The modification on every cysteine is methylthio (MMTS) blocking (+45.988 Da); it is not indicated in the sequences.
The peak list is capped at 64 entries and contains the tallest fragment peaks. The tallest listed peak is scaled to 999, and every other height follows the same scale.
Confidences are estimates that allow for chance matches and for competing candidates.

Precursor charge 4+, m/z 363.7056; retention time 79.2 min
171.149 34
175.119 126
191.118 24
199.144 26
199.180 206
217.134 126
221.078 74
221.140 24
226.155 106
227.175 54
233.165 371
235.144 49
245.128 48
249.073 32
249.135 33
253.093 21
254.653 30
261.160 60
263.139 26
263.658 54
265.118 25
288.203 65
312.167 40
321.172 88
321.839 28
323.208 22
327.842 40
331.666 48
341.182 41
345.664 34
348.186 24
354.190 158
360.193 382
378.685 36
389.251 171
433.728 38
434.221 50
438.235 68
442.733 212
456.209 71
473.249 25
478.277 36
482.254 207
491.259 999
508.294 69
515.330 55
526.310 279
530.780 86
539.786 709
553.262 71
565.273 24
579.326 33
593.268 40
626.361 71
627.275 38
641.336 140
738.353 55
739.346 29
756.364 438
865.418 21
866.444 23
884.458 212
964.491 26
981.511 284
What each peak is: 175.119 y1+, 288.203 y2+, 389.251 y3+, 526.310 y4+, 263.658 y4++, 641.336 y5+, 321.172 y5++, 756.364 y6+, 378.685 y6++, 884.458 y7+, 442.733 y7++, 981.511 y8+, 491.259 y8++, 327.842 y8+++, 539.786 y9++, 360.193 y9+++, 227.175 b2+, 508.294 y4-H2O+, 254.653 y4-H2O++, 312.167 y5-H2O++, 738.353 y6-H2O+, 866.444 y7-H2O+, 433.728 y7-H2O++, 434.221 y7-NH3++, 964.491 y8-NH3+, 482.254 y8-H2O++, 530.780 y9-H2O++, 199.180 a2+, 217.134 int. FP-CO, 226.155 int. PK, 233.165 int. LF-CO, 245.128 int. FP, 253.093 int. DH, 261.160 int. LF, 323.208 int. PPK, 341.182 int. PKD, 438.235 int. PPKD, 456.209 int. PKDD, 553.262 int. PPKDD, 593.268 int. PKDDH
ID: LLFPPKDDHTLR, firm
Modifications: none; Calculated monoisotopic mass: 1450.7932 Da; Error: +0.0 ppm; Bond coverage: 10 of 11; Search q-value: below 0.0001; Protein: DNA topoisomerase 2-alpha (Top2a, Q01320); Position in protein: 815-826; Neutral mass: 1450.793 Da; Order not shown by the fragments: none

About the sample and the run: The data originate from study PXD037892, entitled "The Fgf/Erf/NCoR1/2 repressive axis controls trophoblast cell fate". Biological source: Mus musculus. Sample conditions: strain: TSGFP trophoblast stem cell line; material: trophoblast stem cells; genotype: Tbl1x-3xFlag overexpression; treatment: PD0325901; dose: 3 µM; extract: anti-FLAG co-immunoprecipitation of nuclear extract, on-bead digest; method: Orbitrap Fusion Lumos. The proteins were cleaved with trypsin. Ion dissociation was performed by HCD.